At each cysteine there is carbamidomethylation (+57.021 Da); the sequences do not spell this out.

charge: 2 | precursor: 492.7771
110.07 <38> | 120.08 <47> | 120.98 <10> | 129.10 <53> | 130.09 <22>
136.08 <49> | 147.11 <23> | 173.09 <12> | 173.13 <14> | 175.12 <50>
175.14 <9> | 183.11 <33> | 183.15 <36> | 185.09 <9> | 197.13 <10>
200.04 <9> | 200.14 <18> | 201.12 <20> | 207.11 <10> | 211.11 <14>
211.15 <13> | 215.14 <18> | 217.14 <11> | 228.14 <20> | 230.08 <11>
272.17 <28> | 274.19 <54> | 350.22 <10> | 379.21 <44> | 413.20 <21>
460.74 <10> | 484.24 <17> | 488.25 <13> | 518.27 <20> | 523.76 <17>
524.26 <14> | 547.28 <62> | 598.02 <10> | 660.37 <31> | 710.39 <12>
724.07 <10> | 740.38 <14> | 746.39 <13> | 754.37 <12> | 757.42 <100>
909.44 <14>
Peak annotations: 175.12 (y1+ +R); 274.19 (y2+ +V); 547.28 (y5+ +SAD); 660.37 (y6+ +L); 757.42 (y7+ +P); 379.21 (y7++); 228.14 (b2+ +LN); 211.11 (b2-NH3+); 200.14 (a2+); 484.24 (internal PLSAD)
Putative peptide: LNPLSADVR 99%
Modifications: none; Formula: C42H73N13O14; Theoretical neutral mass: 983.5400 Da; Explained intensity: 38%; Bond coverage: 5 of 8; Species: Mus musculus

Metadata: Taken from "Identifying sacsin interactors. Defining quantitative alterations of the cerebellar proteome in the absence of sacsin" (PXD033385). Species in the dataset: Homo sapiens and Mus musculus. Sample conditions: strain: C57BL/6; material: cerebellum; genotype: wild type; extract: whole tissue lysate (8 M urea); method: Orbitrap Exploris 480. Digestion enzyme: trypsin. The method of fragmentation was HCD.